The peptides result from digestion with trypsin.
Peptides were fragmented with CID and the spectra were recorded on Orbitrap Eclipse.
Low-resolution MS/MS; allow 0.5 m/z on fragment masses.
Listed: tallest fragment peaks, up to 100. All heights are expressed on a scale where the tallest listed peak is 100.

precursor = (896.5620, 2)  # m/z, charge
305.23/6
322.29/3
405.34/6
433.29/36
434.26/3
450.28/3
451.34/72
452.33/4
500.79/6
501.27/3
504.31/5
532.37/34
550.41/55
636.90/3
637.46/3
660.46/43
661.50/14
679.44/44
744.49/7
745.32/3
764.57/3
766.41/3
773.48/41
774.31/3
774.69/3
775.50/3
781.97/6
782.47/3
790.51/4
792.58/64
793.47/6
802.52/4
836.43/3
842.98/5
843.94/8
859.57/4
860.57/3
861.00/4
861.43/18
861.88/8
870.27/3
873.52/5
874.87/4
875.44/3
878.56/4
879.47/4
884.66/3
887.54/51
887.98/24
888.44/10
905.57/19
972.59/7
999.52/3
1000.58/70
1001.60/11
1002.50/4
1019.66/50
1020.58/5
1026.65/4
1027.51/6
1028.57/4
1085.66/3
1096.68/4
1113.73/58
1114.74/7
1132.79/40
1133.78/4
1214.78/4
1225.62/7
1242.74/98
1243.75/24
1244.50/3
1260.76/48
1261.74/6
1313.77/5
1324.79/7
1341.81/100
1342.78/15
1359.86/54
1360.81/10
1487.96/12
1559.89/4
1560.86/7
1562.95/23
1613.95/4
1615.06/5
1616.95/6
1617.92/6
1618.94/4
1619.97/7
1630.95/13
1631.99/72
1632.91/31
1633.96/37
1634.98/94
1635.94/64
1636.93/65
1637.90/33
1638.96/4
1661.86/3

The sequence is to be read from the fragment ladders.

The precursor appears at m/z 896.5620 with charge 2+; its neutral mass is 1791.109 Da.

For the y series, read from the C-terminus and start from water plus a proton (19.018):
y1 451.34: +432.32 = K(+304.21)
y2 550.41: +99.07 = V
y3 679.44: +129.03 = E
y4 792.58: +113.14 = L/I
y5 905.57: +112.99 = L/I
y6 1019.66: +114.09 = N
y7 1132.79: +113.13 = L/I
y8 1260.76: +127.97 = Q
y9 1359.86: +99.10 = V
From the end of the y ladder to the whole peptide (MH+): 432.26 = Q with the terminal +304.21

b-ion ladder, read starting at the N-terminus, from a single proton (1.007):
b1 433.29: +432.28 = Q with the terminal +304.21
b2 532.37: +99.08 = V
b3 660.46: +128.09 = Q
b4 773.48: +113.02 = L/I
b6 1000.58: +227.10 = maybe A + R, or L/I + N, or Q + V; order not shown
b7 1113.73: +113.15 = L/I
b8 1242.74: +129.01 = E
b9 1341.81: +99.07 = V
The gap from the last b ion to the whole peptide (MH+, less water) is 432.30, which corresponds to K(+304.21)

The spectrum is assigned to [+304.2071]-QVQLNILEVK[+304.2071], calculated mass 1791.112 Da. Caveat: nothing in these steps tells L from I.

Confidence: almost certain
Assigned peaks:
451.34  y1
550.41  y2
679.44  y3
792.58  y4
905.57  y5
1019.66  y6
1132.79  y7
1260.76  y8
1359.86  y9
433.29  b1
532.37  b2
660.46  b3
773.48  b4
1000.58  b6
1113.73  b7
1242.74  b8
1341.81  b9
1096.68  b7-17
1324.79  b9-17
405.34  a1
504.31  a2
859.57  a5
972.59  a6
1214.78  a8
452.33  y1 13C
661.50  b3 13C
774.31  b4 13C
793.47  y4 13C
1001.60  b6 13C
1020.58  y6 13C
1133.78  y7 13C
1261.74  y8 13C
1342.78  b9 13C
1360.81  y9 13C